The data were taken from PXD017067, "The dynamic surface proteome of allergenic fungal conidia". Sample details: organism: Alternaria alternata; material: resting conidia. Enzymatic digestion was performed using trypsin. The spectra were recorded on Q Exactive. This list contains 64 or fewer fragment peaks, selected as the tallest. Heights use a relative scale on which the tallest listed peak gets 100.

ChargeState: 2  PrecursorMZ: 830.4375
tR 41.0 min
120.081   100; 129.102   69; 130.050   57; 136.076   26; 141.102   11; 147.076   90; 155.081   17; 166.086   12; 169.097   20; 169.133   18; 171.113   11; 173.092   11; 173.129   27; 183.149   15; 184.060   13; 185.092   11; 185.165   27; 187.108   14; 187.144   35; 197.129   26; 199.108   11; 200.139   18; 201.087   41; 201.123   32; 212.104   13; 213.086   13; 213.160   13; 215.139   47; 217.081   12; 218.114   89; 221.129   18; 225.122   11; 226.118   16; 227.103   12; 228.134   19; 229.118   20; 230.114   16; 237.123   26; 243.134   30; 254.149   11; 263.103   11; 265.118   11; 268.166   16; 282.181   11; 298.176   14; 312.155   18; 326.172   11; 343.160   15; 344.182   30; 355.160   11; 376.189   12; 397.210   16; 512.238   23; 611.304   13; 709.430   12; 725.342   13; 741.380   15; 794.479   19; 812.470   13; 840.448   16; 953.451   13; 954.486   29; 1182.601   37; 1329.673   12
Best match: KTPVAEDVNIDFIAQ (good)
Bonds covered: 7 of 14; Termini: one end was not made by the enzyme; Residues whose order the peaks leave open: K1-D7, I10-D11
Fragment matches:
| m/z | ion |
|---|---|
| 120.08 | immonium F |
| 147.08 | y1 |
| 218.11 | y2 |
| 130.05 | y1-NH3 |
| 201.09 | y2-NH3 |
| 1182.60 | b11 |
| 954.49 | b9 |
| 512.24 | PVAED internal |
| 397.21 | PVAE internal |
| 268.17 | PVA internal |
| 840.45 | b8 |
| 343.16 | NID internal |
| 741.38 | b7 |
| 298.18 | TPV internal |
| 611.30 | PVAEDV internal |
| 1329.67 | b12 |
| 376.19 | IDF internal |